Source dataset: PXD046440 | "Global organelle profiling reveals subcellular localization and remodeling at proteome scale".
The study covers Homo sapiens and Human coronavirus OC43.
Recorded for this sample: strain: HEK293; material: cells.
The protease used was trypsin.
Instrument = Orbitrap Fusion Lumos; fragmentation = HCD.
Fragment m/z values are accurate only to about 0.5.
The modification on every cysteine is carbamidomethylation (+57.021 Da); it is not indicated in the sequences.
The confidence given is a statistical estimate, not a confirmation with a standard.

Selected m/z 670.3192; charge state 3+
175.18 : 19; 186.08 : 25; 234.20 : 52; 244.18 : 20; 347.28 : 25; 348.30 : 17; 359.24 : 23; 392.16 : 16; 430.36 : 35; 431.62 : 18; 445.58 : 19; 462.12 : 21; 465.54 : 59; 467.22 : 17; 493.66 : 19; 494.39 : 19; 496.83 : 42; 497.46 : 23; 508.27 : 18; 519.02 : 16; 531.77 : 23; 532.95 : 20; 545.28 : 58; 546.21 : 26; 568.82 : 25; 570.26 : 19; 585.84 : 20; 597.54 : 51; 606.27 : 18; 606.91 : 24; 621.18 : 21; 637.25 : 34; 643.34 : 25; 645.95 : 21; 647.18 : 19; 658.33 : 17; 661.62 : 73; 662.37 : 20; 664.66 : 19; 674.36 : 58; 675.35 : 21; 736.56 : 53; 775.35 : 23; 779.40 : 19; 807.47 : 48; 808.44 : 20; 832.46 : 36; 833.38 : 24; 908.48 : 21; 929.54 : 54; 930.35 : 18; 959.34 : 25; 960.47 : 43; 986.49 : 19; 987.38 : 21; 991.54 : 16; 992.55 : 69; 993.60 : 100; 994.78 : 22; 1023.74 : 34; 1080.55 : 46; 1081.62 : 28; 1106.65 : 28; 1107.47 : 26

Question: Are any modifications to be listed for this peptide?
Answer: Yes, this peptide has oxidation on M4.

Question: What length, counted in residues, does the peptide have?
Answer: The peptide has 19 residues.

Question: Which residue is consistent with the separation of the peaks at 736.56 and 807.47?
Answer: The peaks are 70.91 apart, matching alanine (A) with residue mass 71.04.

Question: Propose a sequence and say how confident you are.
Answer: RFGM[+15.9949]LDATDGPGTEDAALR
Confidence: firm
Other candidates: nothing close

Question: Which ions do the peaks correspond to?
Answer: y1 = 175.18, y3 = 359.24, y4 = 430.36, y9²⁺ = 465.54, b4 = 508.27, b10-H2O²⁺ = 531.77, y5 = 545.28, y5 13C = 546.21, y13²⁺ = 637.25, precursor-H2O³⁺ = 664.66, y6 = 674.36, y6 13C = 675.35, b6 = 736.56, y7 = 775.35, b7 = 807.47, b7 13C = 808.44, y8 = 832.46, y8 13C = 833.38, b8 = 908.48, y9 = 929.54, y9 13C = 930.35, y10 = 986.49, b10 = 1080.55, b10 13C = 1081.62

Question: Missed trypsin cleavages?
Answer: The missed-cleavage count is 1, with no cut after R1.

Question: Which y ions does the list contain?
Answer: y1, y3, y4, y5, y6, y7, y8, y9, y10 and y13.